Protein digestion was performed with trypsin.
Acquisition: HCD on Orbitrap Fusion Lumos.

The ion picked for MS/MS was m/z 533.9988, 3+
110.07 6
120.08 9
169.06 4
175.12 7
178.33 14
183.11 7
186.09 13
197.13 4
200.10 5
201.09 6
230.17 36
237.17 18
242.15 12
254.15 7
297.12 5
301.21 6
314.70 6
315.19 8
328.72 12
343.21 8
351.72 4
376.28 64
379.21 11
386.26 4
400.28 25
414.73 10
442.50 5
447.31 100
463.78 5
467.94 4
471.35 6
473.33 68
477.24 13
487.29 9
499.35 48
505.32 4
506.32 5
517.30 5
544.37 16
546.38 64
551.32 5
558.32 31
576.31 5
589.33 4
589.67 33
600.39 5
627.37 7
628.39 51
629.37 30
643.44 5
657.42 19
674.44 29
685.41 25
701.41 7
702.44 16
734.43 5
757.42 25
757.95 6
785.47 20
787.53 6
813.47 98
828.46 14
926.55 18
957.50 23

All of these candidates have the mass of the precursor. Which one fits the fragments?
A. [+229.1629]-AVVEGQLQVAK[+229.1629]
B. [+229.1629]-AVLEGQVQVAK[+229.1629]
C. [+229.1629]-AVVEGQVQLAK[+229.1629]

A, [+229.1629]-AVVEGQLQVAK[+229.1629]. The counts of b and y ions that match are 13 for A, 7 for B and 10 for C.

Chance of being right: 99%
Interpreted peaks:
* 376.28 = y1+ +K[+229.1629]
* 447.31 = y2+ +A
* 546.38 = y3+ +V
* 674.44 = y4+ +Q
* 787.53 = y5+ +L
* 551.32 = y8++ +EGQ
* 301.21 = b1+ +[+229.1629]-A
* 400.28 = b2+ +V
* 499.35 = b3+ +V
* 628.39 = b4+ +E
* 685.41 = b5+ +G
* 813.47 = b6+ +Q
* 926.55 = b7+ +L
* 657.42 = y4-NH3+
* 471.35 = a3+
* 600.39 = a4+
* 785.47 = a6+
* 186.09 = int GQ
* 242.15 = int QL
* 230.17 = tag ion